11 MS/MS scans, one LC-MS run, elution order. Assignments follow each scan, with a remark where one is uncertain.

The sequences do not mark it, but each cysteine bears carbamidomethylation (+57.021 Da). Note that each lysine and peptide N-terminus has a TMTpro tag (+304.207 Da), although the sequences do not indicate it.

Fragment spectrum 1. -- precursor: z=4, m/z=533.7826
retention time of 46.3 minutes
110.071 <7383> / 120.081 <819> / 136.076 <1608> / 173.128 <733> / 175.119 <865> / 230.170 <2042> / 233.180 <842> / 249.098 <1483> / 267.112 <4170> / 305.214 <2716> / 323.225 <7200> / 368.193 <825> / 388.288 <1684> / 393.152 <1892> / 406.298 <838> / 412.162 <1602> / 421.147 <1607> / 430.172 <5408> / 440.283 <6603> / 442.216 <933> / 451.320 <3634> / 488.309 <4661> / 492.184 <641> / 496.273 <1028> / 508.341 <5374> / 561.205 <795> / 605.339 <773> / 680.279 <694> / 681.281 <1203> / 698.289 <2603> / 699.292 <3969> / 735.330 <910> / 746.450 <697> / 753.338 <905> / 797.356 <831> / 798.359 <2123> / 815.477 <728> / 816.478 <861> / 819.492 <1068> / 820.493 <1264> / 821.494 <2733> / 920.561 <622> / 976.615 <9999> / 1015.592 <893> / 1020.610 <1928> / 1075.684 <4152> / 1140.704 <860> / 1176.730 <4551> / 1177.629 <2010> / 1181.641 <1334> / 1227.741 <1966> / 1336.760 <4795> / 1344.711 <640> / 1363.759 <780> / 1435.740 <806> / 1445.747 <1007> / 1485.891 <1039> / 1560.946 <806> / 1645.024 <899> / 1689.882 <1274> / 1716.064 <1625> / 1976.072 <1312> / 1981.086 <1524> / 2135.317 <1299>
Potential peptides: no reliable match

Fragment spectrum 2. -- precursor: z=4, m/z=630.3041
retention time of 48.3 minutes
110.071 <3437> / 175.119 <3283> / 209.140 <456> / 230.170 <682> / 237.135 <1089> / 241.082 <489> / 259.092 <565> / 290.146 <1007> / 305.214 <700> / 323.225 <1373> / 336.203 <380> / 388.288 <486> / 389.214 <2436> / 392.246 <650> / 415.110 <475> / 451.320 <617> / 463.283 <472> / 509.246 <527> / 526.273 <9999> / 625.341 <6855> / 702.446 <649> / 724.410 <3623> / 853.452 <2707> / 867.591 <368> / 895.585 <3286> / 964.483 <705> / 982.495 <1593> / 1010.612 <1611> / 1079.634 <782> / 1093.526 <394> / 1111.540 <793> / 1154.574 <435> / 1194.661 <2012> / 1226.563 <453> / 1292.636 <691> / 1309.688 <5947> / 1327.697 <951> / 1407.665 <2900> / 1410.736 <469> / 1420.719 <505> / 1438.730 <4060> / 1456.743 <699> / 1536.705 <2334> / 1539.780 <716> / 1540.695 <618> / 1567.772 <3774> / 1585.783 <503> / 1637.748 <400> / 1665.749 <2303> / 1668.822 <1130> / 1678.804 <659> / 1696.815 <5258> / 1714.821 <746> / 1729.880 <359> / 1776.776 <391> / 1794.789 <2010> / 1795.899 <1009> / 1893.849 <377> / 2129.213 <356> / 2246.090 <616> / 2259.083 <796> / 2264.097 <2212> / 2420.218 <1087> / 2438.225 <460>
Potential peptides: no confident match

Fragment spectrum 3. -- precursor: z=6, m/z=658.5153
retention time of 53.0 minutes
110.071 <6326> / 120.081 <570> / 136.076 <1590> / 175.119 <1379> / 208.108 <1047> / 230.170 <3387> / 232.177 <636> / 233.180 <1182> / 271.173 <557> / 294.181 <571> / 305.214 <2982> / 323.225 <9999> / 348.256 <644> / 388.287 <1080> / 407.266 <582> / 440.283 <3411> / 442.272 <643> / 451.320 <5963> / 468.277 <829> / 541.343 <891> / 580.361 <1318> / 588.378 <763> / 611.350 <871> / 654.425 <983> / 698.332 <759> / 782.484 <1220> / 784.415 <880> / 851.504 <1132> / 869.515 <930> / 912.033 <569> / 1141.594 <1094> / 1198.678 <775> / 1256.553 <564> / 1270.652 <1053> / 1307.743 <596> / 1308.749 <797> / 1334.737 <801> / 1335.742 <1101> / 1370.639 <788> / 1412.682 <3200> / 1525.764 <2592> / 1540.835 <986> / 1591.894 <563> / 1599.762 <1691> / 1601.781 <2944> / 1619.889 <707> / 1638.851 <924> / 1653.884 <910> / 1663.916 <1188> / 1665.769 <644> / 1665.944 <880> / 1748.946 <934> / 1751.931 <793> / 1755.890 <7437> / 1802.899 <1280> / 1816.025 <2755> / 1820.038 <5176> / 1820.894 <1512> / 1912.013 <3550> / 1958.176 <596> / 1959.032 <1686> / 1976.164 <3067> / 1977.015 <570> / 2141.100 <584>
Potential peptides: none found

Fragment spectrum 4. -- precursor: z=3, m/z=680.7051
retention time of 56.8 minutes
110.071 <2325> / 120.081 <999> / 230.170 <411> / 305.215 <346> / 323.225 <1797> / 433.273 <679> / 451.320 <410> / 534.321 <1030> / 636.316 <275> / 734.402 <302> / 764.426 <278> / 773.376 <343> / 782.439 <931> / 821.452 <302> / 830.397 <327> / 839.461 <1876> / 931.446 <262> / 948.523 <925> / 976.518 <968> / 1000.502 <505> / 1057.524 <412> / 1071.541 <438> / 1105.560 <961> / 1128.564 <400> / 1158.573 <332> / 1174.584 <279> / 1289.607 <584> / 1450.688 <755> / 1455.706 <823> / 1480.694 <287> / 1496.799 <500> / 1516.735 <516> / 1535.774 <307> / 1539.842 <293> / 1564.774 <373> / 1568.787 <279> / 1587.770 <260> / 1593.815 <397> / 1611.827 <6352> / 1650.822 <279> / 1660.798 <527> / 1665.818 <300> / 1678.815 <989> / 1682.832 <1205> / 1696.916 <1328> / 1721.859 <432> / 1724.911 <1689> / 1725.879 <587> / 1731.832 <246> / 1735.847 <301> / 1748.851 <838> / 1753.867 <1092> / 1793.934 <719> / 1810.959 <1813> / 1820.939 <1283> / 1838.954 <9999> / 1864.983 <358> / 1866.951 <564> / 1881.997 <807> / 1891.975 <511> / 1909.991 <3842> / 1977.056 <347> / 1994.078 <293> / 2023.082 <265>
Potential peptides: unassigned

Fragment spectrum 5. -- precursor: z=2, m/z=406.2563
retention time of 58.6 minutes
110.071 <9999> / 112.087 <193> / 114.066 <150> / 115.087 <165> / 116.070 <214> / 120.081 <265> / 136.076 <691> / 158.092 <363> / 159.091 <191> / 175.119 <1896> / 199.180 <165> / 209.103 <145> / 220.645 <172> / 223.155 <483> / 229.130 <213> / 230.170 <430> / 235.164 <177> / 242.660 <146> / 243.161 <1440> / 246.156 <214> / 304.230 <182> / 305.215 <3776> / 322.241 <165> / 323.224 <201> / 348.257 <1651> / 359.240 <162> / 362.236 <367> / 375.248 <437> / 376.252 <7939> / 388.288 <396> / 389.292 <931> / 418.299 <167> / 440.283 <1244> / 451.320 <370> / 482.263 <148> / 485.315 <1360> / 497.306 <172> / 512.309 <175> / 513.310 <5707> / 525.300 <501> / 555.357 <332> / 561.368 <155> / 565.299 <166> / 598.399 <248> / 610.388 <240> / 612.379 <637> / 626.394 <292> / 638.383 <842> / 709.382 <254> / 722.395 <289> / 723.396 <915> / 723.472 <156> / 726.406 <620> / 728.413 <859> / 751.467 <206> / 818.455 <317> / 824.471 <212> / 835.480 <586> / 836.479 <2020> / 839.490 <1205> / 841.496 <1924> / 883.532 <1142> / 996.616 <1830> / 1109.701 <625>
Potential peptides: unidentified

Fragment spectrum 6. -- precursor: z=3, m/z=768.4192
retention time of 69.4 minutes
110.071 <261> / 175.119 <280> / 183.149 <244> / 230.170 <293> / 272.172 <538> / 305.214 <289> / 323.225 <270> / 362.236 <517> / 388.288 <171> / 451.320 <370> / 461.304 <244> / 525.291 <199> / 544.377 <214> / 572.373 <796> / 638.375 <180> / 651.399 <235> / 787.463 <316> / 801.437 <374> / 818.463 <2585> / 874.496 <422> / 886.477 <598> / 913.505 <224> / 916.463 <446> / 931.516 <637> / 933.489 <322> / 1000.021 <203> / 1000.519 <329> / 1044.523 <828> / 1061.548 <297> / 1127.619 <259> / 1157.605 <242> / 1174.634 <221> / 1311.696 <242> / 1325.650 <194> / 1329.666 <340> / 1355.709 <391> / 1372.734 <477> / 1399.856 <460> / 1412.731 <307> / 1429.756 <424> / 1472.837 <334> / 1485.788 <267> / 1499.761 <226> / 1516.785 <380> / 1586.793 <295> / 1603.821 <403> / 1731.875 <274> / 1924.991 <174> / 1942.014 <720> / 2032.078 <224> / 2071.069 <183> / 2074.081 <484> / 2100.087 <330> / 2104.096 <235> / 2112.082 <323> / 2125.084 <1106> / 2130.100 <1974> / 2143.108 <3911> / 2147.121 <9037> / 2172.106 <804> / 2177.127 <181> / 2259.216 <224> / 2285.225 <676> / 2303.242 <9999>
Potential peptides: no confident match

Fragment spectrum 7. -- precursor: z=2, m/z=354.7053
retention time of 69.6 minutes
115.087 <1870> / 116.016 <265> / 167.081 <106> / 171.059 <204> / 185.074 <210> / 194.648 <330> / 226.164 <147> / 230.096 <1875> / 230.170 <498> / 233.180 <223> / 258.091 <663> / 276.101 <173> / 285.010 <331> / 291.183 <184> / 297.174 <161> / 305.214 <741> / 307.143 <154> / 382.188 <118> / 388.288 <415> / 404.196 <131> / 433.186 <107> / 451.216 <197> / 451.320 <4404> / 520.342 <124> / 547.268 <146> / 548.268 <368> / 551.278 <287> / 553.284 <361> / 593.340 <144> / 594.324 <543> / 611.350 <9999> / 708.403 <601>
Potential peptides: unknown

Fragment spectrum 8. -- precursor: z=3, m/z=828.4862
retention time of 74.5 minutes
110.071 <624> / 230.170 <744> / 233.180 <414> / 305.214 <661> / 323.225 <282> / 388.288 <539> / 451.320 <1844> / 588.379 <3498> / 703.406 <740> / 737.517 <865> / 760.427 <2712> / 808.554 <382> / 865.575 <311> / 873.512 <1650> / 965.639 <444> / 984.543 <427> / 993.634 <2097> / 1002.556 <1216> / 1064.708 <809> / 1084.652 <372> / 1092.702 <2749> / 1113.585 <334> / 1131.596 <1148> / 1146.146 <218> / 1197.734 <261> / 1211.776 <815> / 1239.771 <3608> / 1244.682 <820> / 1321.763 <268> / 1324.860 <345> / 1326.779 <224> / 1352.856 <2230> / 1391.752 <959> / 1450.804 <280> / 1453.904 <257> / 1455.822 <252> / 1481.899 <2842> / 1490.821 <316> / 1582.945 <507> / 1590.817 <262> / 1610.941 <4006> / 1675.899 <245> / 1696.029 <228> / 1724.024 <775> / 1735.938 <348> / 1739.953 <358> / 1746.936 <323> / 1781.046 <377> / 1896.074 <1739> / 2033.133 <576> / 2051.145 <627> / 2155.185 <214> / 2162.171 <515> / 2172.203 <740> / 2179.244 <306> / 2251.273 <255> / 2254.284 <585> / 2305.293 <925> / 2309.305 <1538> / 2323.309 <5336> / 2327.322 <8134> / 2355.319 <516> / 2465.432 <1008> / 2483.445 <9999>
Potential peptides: not identified

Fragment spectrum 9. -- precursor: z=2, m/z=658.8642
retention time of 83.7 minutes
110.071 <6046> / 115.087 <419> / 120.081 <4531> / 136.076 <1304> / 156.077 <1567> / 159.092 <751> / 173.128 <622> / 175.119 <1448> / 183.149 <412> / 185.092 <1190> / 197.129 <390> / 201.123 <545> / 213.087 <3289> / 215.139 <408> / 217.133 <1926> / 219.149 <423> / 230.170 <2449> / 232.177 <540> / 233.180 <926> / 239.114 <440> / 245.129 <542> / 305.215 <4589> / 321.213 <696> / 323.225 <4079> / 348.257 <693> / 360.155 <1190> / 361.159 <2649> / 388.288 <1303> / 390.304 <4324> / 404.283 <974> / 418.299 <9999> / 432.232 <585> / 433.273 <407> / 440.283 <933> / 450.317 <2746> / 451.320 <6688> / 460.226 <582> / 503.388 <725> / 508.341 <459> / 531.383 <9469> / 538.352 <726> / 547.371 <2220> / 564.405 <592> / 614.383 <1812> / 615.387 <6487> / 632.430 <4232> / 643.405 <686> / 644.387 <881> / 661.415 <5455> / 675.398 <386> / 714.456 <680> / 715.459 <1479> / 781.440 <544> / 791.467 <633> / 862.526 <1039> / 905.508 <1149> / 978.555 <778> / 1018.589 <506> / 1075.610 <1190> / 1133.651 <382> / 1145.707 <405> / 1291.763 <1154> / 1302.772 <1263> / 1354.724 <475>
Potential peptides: not identified

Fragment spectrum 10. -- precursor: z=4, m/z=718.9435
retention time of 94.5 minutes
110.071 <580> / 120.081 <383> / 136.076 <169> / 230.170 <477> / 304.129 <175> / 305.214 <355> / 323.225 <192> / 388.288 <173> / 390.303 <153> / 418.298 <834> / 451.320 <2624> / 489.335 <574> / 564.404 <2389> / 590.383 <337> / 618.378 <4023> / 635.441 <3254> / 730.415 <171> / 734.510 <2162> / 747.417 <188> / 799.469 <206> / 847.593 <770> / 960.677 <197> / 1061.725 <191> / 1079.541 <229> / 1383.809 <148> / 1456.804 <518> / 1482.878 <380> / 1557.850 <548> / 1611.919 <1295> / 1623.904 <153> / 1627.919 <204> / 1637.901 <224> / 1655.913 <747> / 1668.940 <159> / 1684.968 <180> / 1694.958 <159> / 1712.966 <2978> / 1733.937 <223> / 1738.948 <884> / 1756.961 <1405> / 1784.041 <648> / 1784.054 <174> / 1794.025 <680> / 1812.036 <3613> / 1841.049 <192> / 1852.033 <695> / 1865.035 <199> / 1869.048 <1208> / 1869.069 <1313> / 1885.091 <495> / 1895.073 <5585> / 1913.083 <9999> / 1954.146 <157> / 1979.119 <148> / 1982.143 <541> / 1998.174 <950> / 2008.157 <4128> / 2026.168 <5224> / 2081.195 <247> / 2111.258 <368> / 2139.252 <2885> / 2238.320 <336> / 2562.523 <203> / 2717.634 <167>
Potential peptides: not identified

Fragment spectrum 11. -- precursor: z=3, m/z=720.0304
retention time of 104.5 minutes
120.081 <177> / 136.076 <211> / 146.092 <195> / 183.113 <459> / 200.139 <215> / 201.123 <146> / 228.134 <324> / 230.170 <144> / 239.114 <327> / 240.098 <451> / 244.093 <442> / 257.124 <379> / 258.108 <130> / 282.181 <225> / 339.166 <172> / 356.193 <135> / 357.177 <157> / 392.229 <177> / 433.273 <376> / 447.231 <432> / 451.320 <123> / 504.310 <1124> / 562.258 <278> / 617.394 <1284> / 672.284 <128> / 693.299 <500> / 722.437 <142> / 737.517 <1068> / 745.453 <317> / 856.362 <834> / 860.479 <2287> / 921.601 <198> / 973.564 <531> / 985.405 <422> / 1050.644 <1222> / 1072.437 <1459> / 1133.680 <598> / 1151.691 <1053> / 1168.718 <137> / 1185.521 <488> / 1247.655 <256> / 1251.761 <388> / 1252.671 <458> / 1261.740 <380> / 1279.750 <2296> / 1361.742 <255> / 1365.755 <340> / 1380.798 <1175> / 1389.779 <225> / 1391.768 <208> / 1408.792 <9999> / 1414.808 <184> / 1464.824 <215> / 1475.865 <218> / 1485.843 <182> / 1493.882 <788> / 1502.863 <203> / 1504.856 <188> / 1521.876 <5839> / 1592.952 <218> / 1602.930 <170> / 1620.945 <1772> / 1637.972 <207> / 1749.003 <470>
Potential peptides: no confident match

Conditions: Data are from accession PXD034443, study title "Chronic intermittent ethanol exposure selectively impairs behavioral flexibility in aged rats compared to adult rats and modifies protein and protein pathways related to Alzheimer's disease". The sample derives from Rattus norvegicus. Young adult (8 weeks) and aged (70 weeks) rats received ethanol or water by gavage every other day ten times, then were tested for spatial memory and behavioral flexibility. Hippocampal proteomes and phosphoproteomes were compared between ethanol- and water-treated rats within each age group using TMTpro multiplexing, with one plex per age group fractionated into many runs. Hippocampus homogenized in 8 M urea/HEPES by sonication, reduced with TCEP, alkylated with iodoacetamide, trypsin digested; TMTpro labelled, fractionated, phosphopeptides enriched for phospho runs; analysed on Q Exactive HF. Conditions of this sample: material: hippocampus; time: young adult (8 weeks old at start); tmt mix: ethanol gavage and water gavage rats; fraction: 7. Digestion was done with trypsin. Mass spectrometer used: Q Exactive HF.